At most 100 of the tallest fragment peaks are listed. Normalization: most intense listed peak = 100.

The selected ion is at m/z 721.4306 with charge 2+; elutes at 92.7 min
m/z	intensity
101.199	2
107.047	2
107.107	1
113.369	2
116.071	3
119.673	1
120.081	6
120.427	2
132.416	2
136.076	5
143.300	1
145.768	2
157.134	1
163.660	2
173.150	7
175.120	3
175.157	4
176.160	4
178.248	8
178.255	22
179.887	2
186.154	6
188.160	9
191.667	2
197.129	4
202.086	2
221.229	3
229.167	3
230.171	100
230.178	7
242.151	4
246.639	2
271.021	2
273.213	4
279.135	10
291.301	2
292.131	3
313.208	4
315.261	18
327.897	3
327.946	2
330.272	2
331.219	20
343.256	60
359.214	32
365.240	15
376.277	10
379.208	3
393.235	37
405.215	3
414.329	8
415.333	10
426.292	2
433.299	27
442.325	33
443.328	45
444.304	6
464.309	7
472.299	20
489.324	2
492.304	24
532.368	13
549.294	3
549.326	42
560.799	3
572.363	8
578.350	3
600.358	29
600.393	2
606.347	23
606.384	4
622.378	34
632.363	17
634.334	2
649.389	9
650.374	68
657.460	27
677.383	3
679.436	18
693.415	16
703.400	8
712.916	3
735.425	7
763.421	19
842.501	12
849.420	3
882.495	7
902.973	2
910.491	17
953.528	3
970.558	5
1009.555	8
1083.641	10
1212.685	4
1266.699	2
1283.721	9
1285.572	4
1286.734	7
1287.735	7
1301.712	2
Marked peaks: 376.277 y(1), 433.299 y(2), 532.368 y(3), 679.436 y(4), 842.501 y(5), 970.558 y(6), 1083.641 y(7), 359.214 b(1), 472.299 b(2), 600.358 b(3), 763.421 b(4), 910.491 b(5), 1009.555 b(6), 953.528 y(6)-NH3, 331.219 a(1), 444.304 a(2), 572.363 a(3), 735.425 a(4), 882.495 a(5), 712.916 precursor-NH3++, 405.215 LQY internal, 120.081 immonium F, 136.076 immonium Y, 230.171 tag ion
Plausible peptides:
1. (tmt)-Q(deam)LQYFVGK(tmt) (confidence 99%)
Chemical formula: C63[13C]8H110N12[15N]2O17; Share of listed intensity explained: 35%; From protein: PRC-barrel domain-containing protein (Dhaf_3061, B8G023); Protein positions: 217-224; Species: Desulfitobacterium hafniense; Measured neutral mass: 1440.847 Da; Residues the ladder does not order: none

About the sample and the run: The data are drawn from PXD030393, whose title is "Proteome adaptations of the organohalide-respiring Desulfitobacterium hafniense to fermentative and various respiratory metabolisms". Sample source (organism): Desulfitobacterium hafniense DCB-2. The sample: strain: DCB-2; material: cells; extract: OFF-Gel peptide fraction; fraction: 06. Peptides were generated by digestion with trypsin. Acquisition: HCD on Orbitrap Fusion Lumos.